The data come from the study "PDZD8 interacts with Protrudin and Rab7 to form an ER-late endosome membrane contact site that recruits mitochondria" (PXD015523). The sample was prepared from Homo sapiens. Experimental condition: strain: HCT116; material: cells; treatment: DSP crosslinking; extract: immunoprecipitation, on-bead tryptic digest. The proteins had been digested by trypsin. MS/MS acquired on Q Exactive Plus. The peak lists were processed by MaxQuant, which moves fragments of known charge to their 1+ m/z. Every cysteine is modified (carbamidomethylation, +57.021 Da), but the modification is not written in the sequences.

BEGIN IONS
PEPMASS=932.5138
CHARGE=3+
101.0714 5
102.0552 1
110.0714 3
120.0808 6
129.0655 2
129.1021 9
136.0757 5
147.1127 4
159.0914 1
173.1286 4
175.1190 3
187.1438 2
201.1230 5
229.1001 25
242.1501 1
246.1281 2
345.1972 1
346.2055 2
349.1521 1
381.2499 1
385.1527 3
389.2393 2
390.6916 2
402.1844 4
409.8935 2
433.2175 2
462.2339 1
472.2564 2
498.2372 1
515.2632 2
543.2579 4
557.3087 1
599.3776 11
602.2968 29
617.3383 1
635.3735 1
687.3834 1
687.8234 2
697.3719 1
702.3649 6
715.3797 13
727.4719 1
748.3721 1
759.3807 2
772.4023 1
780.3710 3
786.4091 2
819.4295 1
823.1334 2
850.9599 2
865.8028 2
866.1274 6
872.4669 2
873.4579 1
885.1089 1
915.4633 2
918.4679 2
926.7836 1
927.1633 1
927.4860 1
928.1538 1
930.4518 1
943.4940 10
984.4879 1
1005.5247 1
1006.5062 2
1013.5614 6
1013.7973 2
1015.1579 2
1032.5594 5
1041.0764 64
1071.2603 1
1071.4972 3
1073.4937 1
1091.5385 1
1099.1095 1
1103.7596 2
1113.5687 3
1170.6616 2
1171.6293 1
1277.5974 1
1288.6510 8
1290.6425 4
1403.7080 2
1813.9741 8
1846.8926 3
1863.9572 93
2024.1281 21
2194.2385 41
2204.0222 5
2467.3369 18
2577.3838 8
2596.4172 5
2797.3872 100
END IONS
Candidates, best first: no peptide assigned
Observed mass: 2794.520 Da